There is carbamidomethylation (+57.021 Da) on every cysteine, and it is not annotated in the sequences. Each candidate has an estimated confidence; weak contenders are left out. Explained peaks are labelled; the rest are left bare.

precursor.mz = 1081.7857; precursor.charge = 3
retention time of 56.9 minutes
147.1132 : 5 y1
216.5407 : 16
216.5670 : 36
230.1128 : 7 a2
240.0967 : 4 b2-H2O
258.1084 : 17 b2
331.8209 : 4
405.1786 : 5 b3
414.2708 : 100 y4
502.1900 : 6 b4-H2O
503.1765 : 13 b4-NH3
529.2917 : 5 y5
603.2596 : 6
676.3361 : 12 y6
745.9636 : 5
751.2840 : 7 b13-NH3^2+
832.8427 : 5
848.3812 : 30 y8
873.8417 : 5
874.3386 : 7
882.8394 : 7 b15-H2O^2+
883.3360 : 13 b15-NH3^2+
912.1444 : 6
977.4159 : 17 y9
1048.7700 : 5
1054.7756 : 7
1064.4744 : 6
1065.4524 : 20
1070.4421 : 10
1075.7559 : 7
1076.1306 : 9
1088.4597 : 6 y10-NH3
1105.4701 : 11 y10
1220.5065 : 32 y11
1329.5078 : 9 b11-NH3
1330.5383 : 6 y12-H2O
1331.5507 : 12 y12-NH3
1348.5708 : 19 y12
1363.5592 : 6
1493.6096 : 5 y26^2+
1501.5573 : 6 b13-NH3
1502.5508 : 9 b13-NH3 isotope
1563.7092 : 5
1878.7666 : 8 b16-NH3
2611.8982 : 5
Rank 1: QEFDVM(ox)EDHAQGDYTLQDQEGDM(ox)DPGLK [0.90]
Mods: oxidation on M6 and oxidation on M23; Chemical formula: C134H199N35O55S2; Calculated monoisotopic mass: 3242.3292 Da; Mass error: +1.9 ppm; Backbone bonds with an ion: 11 of 27; Source protein: Microtubule-associated protein tau (MAPT, P29172); Position in protein: 6-33; Protein's organism: Bos taurus

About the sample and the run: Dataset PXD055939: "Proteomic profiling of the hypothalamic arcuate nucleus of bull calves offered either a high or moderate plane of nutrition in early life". Derived from Bos taurus. Sample conditions: material: hypothalamic arcuate nucleus. Protein digestion was performed with trypsin. Fragment spectra were generated by HCD and measured on Q Exactive HF.